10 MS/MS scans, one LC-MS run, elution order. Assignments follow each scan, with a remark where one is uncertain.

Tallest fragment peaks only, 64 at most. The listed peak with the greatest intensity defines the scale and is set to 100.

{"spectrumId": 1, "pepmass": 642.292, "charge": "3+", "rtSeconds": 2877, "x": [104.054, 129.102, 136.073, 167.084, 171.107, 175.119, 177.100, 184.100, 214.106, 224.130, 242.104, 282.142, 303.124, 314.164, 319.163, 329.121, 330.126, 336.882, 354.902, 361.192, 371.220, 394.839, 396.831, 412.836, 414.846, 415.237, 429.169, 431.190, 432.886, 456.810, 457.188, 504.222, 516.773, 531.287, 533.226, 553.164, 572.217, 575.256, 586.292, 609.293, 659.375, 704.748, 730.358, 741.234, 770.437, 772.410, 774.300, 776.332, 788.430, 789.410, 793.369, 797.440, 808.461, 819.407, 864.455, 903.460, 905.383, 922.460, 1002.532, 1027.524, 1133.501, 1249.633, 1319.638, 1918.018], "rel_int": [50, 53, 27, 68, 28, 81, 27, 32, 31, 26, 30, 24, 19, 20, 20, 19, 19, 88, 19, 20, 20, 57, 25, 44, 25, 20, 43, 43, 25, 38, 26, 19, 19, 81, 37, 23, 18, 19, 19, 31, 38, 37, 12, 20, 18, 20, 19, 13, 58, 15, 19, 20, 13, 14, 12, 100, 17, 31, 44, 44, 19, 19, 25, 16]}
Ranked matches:
- QMSQMADMVDEKQLDR [90%]
Modifications: none; Chemical formula: C76H129N23O29S3; From protein: Signal recognition particle protein (ffh, Q8NNW9); Position in protein: 371-386
What each peak is: 175.119 y1 | 531.287 y4 | 659.375 y5 | 788.430 y6 | 903.460 y7 | 1002.532 y8 | 1319.638 y11 | 457.188 b4-H2O | 774.300 b7-H2O | 104.054 M immonium

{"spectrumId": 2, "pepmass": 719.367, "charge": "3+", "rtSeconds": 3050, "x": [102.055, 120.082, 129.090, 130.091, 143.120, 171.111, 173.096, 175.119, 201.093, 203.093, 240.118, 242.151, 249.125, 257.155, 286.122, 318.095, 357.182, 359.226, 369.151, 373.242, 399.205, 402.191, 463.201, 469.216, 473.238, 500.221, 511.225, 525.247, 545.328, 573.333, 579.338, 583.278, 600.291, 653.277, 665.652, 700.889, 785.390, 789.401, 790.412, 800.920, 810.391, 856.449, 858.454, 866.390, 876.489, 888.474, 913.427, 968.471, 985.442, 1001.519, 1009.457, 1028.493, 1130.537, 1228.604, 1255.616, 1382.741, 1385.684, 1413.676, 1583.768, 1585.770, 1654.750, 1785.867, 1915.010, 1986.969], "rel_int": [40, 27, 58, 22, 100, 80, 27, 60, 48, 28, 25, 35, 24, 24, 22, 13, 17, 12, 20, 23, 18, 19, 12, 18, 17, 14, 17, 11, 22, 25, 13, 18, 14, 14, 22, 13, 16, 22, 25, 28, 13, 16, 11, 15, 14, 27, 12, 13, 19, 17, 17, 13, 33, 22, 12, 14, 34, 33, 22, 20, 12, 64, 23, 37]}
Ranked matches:
- AVAEGQAEQDRLVSEAEVVR [90%]
Modifications: none; Chemical formula: C89H150N28O34; From protein: Cell division initiation protein (Cgl2076, Q8NNV4); Position in protein: 150-169
What each peak is: 175.119 y1 | 573.333 y5 | 789.401 y7 | 888.474 y8 | 579.338 y10^2 | 700.889 y12^2 | 800.920 y14^2 | 171.111 b2 | 242.151 b3 | 1583.768 b15 | 1382.741 y12-H2O | 856.449 y15-NH3^2 | 866.390 b9-H2O | 143.120 a2 | 102.055 E immonium

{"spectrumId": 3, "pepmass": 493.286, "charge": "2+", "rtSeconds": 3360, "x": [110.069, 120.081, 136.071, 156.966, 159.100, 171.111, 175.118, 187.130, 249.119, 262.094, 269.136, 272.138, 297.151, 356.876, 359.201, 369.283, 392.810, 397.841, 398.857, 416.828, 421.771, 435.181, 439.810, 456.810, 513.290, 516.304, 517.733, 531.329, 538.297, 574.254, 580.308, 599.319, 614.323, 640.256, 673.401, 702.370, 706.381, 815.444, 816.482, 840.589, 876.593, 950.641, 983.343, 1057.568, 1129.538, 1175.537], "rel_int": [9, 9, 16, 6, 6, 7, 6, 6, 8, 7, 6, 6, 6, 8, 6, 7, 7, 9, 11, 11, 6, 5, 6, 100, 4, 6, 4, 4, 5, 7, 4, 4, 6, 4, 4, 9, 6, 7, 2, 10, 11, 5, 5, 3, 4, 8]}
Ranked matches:
- AVLADLVER [90%]
Modifications: none; Chemical formula: C43H76N12O14; From protein: Serine proteases of the peptidase family S9A (Cgl0340, Q8NTG7); Position in protein: 537-545
What each peak is: 175.118 y1 | 516.304 y4 | 702.370 y6 | 171.111 b2 | 614.323 y5-NH3

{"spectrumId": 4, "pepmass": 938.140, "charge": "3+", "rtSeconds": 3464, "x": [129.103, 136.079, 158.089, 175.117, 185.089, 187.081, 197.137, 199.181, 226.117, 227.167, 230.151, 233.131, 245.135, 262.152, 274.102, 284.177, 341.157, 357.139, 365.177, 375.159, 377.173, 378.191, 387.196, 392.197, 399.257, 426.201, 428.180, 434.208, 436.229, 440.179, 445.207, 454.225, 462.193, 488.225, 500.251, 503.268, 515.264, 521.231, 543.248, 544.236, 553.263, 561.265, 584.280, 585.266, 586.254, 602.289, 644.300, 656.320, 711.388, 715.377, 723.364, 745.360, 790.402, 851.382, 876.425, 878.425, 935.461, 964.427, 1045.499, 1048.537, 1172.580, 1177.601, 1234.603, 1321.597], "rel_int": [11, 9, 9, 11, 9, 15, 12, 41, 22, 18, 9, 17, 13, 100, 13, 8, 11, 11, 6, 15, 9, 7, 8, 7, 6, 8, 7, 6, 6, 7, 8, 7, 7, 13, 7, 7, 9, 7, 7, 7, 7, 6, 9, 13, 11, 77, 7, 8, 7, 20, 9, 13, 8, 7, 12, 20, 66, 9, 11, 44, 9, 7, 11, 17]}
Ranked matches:
- ILSGETKPYGGSVTTSGEIGYLPQDSR [90%]
Modifications: none; Chemical formula: C122H194N32O44; From protein: ABC-type transporter, duplicated ATPase component (Cgl1554, Q8NQ84); Position in protein: 48-74
What each peak is: 175.117 y1 | 262.152 y2 | 377.173 y3 | 602.289 y5 | 715.377 y6 | 878.425 y7 | 935.461 y8 | 1048.537 y9 | 1177.601 y10 | 1234.603 y11 | 584.280 y5-H2O | 585.266 y5-NH3 | 515.264 b10-NH3^2 | 1172.580 b12-H2O | 199.181 a2 | 226.117 PQ internal | 230.151 TK internal | 274.102 SGE internal | 428.180 PQDS internal | 454.225 LPQD internal | 561.265 PYGGSV internal | 136.079 Y immonium

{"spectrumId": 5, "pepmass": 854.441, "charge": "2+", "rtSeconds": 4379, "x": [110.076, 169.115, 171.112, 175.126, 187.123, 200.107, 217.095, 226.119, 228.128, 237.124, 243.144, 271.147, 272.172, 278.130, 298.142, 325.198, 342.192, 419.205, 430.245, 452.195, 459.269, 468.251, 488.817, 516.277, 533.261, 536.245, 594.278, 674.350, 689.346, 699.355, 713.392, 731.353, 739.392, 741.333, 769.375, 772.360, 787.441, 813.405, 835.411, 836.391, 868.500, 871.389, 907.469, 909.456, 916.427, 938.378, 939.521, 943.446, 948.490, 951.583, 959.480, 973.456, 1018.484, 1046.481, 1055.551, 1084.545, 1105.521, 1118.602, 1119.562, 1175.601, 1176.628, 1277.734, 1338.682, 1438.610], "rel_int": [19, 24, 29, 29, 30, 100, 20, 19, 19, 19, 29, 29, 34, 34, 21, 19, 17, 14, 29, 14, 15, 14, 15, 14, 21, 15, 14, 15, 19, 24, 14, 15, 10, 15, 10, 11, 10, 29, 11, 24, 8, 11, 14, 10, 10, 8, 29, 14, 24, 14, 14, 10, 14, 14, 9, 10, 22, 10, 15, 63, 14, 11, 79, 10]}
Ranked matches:
- AAGAVYGGLIFEEASPR [90%]
Modifications: none; Chemical formula: C77H118N20O24; From protein: Tryptophan biosynthesis protein TrpCF (trpC, P06560); Position in protein: 279-295
What each peak is: 272.172 y2 | 430.245 y4 | 835.411 y7 | 948.490 y8 | 1118.602 y10 | 1175.601 y11 | 1338.682 y12 | 200.107 b3 | 271.147 b4 | 533.261 b6

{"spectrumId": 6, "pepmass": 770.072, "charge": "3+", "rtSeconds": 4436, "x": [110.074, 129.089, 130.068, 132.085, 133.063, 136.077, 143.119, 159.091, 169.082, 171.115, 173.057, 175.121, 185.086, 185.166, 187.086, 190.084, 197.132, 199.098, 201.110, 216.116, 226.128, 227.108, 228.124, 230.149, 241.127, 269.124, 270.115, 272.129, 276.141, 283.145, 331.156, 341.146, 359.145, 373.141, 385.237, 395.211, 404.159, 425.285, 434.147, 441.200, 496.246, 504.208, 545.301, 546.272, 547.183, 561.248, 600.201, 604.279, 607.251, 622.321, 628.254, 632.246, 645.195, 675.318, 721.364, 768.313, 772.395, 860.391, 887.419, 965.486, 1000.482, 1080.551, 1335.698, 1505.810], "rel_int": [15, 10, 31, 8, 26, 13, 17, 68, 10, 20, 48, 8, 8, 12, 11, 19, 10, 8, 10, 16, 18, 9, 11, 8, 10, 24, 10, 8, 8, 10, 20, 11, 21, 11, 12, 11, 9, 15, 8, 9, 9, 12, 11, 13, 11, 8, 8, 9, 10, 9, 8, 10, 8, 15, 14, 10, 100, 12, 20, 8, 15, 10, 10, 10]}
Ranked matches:
- AVIVTSPGNPTGTIIDPEELER [90%]
Modifications: none; Chemical formula: C100H166N26O36; From protein: PLP-dependent aminotransferases (Cgl2599, Q8NMH4); Position in protein: 167-188
What each peak is: 175.121 y1 | 772.395 y6 | 887.419 y7 | 1000.482 y8 | 171.115 b2 | 143.119 a2

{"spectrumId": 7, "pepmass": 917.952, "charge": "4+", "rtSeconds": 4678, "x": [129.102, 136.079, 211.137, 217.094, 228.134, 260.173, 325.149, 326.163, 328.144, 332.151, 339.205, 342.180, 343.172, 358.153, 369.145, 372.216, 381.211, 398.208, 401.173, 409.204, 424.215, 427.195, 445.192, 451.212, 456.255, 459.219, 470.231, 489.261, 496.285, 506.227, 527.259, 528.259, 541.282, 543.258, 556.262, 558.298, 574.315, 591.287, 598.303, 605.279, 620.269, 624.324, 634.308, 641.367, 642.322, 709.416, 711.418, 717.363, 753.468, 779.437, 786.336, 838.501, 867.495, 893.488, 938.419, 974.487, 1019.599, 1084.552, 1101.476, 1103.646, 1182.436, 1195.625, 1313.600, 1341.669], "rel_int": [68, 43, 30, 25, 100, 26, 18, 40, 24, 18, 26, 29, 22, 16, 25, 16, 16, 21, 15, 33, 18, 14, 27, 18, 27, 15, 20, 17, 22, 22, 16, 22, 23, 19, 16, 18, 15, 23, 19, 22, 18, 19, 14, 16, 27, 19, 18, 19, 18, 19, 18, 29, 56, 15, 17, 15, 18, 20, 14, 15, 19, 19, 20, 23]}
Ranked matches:
- VQNIKLGNPLDTETMMGAQASQEQMDKISSYLK [60%]
What each peak is: 838.501 y7 | 1084.552 y9 | 1341.669 y11 | 228.134 b2 | 342.180 b3 | 753.468 b7 | 867.495 b8 | 129.102 y1-H2O | 1195.625 y10-NH3 | 598.303 y10-NH3^2 | 325.149 b3-NH3 | 556.262 PLDTE internal

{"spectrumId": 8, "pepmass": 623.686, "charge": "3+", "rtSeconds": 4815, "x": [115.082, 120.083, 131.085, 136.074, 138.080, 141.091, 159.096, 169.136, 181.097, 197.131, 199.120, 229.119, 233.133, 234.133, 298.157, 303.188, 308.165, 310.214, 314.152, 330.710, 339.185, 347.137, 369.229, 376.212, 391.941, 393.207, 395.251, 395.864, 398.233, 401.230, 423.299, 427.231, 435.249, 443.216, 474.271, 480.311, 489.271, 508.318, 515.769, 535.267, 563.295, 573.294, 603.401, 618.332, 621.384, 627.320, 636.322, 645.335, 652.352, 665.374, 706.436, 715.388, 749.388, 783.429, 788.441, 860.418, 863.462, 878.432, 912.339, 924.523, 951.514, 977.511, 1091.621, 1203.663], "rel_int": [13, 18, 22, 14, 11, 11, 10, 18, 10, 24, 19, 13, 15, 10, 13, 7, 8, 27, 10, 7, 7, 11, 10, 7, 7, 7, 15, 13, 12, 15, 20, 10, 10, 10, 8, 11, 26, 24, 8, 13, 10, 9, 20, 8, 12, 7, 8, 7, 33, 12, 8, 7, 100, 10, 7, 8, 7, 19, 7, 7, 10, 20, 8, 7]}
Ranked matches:
- SAPTPVILIVEPYGGSIR [90%]
Modifications: none; Chemical formula: C86H141N21O25; From protein: Branched-chain amino acid aminotransferase/4-amino-4-deoxychorismate lyase (Cgl2580, Q8NMJ3); Position in protein: 9-26
What each peak is: 489.271 y5 | 652.352 y6 | 749.388 y7 | 878.432 y8 | 977.511 y9 | 1203.663 y11 | 860.418 y8-H2O | 136.074 Y immonium

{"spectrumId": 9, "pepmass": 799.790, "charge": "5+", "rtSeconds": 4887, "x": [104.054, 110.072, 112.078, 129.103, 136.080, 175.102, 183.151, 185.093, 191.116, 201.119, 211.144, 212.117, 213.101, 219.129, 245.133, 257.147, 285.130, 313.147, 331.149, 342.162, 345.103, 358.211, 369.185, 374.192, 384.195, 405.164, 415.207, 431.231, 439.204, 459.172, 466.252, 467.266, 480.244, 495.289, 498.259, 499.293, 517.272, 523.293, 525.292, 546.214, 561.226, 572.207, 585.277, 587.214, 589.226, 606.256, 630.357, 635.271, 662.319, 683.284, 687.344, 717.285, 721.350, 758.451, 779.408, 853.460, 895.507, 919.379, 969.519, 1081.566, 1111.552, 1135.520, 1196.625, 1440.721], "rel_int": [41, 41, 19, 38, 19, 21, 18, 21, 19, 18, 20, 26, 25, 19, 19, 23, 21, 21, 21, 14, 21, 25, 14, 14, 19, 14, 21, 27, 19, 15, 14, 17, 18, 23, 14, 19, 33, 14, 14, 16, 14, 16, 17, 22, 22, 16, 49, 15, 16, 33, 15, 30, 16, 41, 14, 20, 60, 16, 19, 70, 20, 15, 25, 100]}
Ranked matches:
- MNDDLQMAMILADTPIFHPNTGKPFDGEHKLSPSAR [90%]
Modifications: none; Chemical formula: C174H272N48O54S3; From protein: Biotin synthase auxiliary protein (Cgl0073, Q8NU67); Position in protein: 1-36
What each peak is: 517.272 y5 | 630.357 y6 | 758.451 y7 | 895.507 y8 | 1081.566 y10 | 1440.721 y13 | 1111.552 y20^2 | 589.226 b5 | 717.285 b6 | 919.379 b8 | 572.207 b5-NH3 | 345.103 NDD internal | 358.211 PIF internal | 546.214 PFDGE internal | 104.054 M immonium | 110.072 H immonium

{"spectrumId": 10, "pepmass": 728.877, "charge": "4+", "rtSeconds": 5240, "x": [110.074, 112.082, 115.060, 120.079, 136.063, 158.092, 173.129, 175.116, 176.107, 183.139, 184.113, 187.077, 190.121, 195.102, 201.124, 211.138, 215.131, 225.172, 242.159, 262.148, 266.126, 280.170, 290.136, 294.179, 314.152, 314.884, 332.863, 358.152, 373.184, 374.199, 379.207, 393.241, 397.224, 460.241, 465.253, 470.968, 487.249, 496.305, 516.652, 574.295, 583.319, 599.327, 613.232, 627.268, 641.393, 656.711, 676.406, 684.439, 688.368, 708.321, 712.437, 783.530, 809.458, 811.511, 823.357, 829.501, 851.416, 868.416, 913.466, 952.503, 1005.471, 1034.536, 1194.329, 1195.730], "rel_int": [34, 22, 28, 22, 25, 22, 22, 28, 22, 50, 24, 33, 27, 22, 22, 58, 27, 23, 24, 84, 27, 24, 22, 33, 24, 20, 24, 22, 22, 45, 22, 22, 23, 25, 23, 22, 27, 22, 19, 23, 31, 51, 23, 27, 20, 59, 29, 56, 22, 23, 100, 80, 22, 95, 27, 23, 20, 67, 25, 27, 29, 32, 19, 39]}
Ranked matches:
- TDRLILVPLTVELEDEAHQIYSDSR [90%]
Modifications: none; Chemical formula: C127H206N34O44; From protein: Acetyltransferases, including N-acetylases of ribosomal proteins (Cgl1423, Q8NQL1); Position in protein: 7-31
What each peak is: 175.116 y1 | 262.148 y2 | 627.268 y5 | 868.416 y7 | 1005.471 y8 | 373.184 b3 | 712.437 b6 | 811.511 b7 | 913.466 b24^3 | 158.092 y1-NH3 | 684.439 a6 | 379.207 HQI internal | 110.074 H immonium

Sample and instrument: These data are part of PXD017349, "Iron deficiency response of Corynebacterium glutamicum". This sample is of Corynebacterium glutamicum ATCC 13032 origin. Cells disrupted by bead beating; soluble proteins digested in solution with trypsin; ultrafiltered through a 10 kDa filter; nanoLC-MS/MS shotgun (DDA) and SWATH-MS on a TripleTOF 6600. The sample: strain: ATCC 13032; genotype: wild type; material: cells; medium: glucose minimal medium; time: late exponential phase; treatment: regular iron; dose: 36 µM iron. Digestion enzyme: trypsin. These spectra were measured on TripleTOF 6600.